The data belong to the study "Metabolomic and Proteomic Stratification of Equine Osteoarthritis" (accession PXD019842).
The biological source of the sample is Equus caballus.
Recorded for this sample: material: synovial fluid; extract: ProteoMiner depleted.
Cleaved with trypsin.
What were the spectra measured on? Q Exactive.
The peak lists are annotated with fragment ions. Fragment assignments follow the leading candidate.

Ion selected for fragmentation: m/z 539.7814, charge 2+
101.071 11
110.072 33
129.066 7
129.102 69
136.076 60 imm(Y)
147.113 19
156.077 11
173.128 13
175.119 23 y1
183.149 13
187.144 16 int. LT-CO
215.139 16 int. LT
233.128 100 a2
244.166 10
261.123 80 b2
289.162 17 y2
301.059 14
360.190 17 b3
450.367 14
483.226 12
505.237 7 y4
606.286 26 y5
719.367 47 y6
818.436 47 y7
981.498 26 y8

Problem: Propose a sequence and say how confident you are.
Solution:
* PYVLTSENR [99%]

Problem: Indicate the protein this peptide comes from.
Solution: EGF-containing fibulin-like extracellular matrix protein 1 (EFEMP1, F6PVG3), residues 489 to 497.